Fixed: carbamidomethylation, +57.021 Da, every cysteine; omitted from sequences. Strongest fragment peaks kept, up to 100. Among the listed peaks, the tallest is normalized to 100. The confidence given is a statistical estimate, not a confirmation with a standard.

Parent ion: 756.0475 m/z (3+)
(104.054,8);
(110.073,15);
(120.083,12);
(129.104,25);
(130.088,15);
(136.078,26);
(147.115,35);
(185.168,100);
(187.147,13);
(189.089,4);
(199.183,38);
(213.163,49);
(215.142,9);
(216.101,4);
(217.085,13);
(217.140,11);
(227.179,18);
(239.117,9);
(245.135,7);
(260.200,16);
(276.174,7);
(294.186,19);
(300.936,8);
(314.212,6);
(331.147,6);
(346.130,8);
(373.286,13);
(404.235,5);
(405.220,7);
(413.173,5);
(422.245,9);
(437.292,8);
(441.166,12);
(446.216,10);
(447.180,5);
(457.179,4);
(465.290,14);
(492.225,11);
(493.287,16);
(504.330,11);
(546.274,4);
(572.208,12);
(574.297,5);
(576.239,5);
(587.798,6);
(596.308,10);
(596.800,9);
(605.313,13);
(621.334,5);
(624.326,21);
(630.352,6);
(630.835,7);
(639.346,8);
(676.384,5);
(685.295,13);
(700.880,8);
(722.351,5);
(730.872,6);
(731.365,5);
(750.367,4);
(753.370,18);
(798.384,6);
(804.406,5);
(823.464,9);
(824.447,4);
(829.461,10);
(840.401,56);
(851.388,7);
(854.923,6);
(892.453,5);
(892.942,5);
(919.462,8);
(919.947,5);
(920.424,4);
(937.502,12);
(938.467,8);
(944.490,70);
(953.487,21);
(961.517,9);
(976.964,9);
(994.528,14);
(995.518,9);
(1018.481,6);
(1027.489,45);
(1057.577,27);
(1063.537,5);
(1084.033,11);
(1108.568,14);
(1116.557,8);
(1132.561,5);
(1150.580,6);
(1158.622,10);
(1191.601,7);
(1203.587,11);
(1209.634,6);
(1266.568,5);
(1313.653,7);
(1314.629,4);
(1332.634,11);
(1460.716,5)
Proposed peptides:
1. VLTDETFKESYLSEMAQFK	0.99
PTMs: none; Elemental formula: C102H156N22O34S; Theoretical neutral mass: 2265.0875 Da; Bond coverage: 17 of 18; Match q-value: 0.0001; Order taken from the database: D4-E5
Fragment ions: 104.05 (imm M), 120.08 (imm F), 129.10 (y1-H2O), 130.09 (y1-NH3), 136.08 (imm Y), 147.12 (y1), 185.17 (a2), 187.15 (internal LT-CO), 189.09 (internal TD-CO), 213.16 (b2), 215.14 (internal LT), 217.09 (internal TD), 276.17 (y2-H2O), 294.19 (y2), 314.21 (b3), 331.15 (internal MAQ), 346.13 (internal TDE), 404.24 (y3-H2O), 405.22 (y3-NH3), 422.25 (y3), 447.18 (internal TDET), 493.29 (y4), 624.33 (y5), 722.35 (y12-NH3++), 730.87 (y12++), 750.37 (precursor-NH3+++), 753.37 (y6), 804.41 (y13++), 840.40 (y7), 854.92 (y14++), 953.49 (y8), 976.96 (y16++), 1018.48 (y17-H2O++), 1027.49 (y17++), 1063.54 (b9), 1084.03 (y18++), 1116.56 (y9), 1132.56 (b10-H2O), 1150.58 (b10), 1203.59 (y10), 1313.65 (b11), 1314.63 (y11-H2O), 1332.63 (y11), 1460.72 (y12)

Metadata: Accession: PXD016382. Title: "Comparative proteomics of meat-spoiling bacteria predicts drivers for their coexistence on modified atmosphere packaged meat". The sample: material: bacterial cells; medium: meat simulation medium; time: exponential growth phase. The proteins had been digested by trypsin. MS/MS on Q Exactive HF-X, fragmentation by HCD.